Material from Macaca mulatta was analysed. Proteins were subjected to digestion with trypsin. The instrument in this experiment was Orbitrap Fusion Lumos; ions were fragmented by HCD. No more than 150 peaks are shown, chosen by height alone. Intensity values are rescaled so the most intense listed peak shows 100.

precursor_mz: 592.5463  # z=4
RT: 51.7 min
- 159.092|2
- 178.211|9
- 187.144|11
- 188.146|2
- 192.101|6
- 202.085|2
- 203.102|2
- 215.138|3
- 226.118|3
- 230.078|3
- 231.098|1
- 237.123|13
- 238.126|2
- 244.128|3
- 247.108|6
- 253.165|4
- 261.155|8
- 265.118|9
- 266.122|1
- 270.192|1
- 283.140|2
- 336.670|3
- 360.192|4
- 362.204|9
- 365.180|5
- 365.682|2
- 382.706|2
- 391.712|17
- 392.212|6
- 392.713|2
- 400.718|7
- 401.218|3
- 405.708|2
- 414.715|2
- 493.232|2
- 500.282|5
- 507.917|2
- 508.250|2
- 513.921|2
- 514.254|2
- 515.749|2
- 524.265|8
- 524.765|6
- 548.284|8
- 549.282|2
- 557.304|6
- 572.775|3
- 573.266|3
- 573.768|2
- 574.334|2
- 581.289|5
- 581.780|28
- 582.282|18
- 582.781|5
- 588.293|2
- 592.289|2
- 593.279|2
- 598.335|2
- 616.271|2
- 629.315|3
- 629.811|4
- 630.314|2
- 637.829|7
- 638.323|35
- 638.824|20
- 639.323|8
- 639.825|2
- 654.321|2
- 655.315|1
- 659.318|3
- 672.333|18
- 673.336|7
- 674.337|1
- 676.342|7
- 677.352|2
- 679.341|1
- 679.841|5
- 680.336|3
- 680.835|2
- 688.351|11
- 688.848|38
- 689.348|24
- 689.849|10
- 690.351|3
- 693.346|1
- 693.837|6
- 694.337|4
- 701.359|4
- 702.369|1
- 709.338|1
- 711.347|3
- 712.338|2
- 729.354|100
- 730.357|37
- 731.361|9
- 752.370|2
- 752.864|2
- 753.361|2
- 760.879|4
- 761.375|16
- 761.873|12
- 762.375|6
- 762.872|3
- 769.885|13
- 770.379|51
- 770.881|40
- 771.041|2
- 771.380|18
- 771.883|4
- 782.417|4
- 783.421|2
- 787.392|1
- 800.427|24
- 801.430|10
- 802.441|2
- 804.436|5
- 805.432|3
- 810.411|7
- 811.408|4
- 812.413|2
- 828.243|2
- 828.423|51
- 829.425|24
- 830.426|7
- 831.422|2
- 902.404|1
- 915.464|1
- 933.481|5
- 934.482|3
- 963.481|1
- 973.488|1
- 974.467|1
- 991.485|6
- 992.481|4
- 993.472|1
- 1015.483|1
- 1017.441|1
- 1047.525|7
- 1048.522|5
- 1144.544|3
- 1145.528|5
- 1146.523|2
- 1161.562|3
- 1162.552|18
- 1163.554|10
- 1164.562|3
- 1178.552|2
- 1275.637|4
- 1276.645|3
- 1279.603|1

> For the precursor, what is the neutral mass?
2366.156 Da; that is (m/z − 1.00728) times 4.

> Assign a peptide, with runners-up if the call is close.
LRTEGDGVYTLN(deam)NEKQWTNK [0.98]

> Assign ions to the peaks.
261.155: y2
362.204: y3
548.284: y4
676.342: y5
804.436: y6
933.481: y7
1047.525: y8
524.265: y8 2+
1162.552: y9
581.780: y9 2+
1275.637: y10
638.323: y10 2+
688.848: y11 2+
770.379: y12 2+
513.921: y12 3+
270.192: b2
500.282: b4
557.304: b5
672.333: b6
336.670: b6 2+
729.354: b7
365.180: b7 2+
828.423: b8
414.715: b8 2+
991.485: b9
244.128: y2-NH3
659.318: y5-NH3
915.464: y7-H2O
515.749: y8-NH3 2+
1144.544: y9-H2O
1145.528: y9-NH3
572.775: y9-H2O 2+
573.266: y9-NH3 2+
629.315: y10-H2O 2+
629.811: y10-NH3 2+
679.841: y11-H2O 2+
761.375: y12-H2O 2+
253.165: b2-NH3
654.321: b6-H2O
711.347: b7-H2O
810.411: b8-H2O
405.708: b8-H2O 2+
974.467: b9-NH3
709.338: b13-NH3 2+
701.359: a7
800.427: a8
588.293: p-NH3 4+
187.144: int. TL-CO
202.085: int. N(deam)N-CO
203.102: int. TE-CO
215.138: int. TL
230.078: int. N(deam)N
231.098: int. TE
237.123: int. YT-CO
247.108: int. YT-H2O
265.118: int. YT
493.232: int. YTLN(deam)
159.092: W immonium
188.146: int. TL-CO isotope
238.126: int. YT-CO isotope
266.122: int. YT isotope
365.682: b7 2+ isotope
514.254: y12 3+ isotope
524.765: y8 2+ isotope
573.768: y9-NH3 2+ isotope
582.282: y9 2+ isotope
582.781: y9 2+ 2nd isotope
630.314: y10-NH3 2+ isotope
638.824: y10 2+ isotope
639.323: y10 2+ 2nd isotope
639.825: y10 2+ 3rd isotope
673.336: b6 isotope
674.337: b6 2nd isotope
677.352: y5 isotope
680.336: y11-H2O 2+ isotope
680.835: y11-H2O 2+ 2nd isotope
689.348: y11 2+ isotope
689.849: y11 2+ 2nd isotope
690.351: y11 2+ 3rd isotope
702.369: a7 isotope
730.357: b7 isotope
731.361: b7 2nd isotope
761.873: y12-H2O 2+ isotope
762.375: y12-H2O 2+ 2nd isotope
762.872: y12-H2O 2+ 3rd isotope
770.881: y12 2+ isotope
771.380: y12 2+ 2nd isotope
771.883: y12 2+ 3rd isotope
801.430: a8 isotope
802.441: a8 2nd isotope
811.408: b8-H2O isotope
812.413: b8-H2O 2nd isotope
829.425: b8 isotope
830.426: b8 2nd isotope
934.482: y7 isotope
992.481: b9 isotope
1048.522: y8 isotope
1146.523: y9-NH3 isotope
1163.554: y9 isotope
1164.562: y9 2nd isotope
1276.645: y10 isotope

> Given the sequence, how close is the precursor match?
Compared with the calculated m/z (592.5448), the error amounts to +2.5 ppm.